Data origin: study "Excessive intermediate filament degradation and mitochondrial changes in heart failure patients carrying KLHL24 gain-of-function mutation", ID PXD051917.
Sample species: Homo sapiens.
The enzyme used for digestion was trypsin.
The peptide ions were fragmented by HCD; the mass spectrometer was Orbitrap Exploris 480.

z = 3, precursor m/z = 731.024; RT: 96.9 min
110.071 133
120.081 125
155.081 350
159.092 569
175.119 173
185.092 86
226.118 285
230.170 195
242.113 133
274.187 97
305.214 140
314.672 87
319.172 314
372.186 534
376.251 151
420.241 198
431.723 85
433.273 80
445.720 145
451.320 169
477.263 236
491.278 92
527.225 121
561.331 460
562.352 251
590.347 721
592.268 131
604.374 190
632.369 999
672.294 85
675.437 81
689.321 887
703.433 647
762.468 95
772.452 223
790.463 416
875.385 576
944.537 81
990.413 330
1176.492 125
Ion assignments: 175.119 is y(1); 319.172 is y(3); 592.268 is y(6); 689.321 is y(7); 875.385 is y(9); 990.413 is y(10); 1176.492 is y(11); 420.241 is b(1); 477.263 is b(2); 590.347 is b(3); 703.433 is b(4); 790.463 is b(5); 944.537 is b(7); 672.294 is y(7)-NH3; 772.452 is b(5)-H2O; 562.352 is a(3); 675.437 is a(4); 762.468 is a(5); 155.081 is int PG; 185.092 is int SP; 226.118 is int PGA; 242.113 is int SPG; 527.225 is int PGAWN[+0.9840]; 159.092 is imm(W); 305.214 is intact tag
Candidates, best first:
1. [+304.2071]-DGLLSPGAWN[+0.9840]GEPSGEGSR (confident)
Modified residues: a TMTpro tag on the N-terminus and deamidation on N10; Elemental formula: C87[13C]7H144N24[15N]2O34; Calculated monoisotopic mass: 2190.0514 Da; Backbone bonds with an ion: 13 of 18; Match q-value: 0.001; Protein match: Junctophilin-2 (JPH2, Q9BR39); Location: 504-522; Protein's organism: Homo sapiens; Observed mass: 2190.050 Da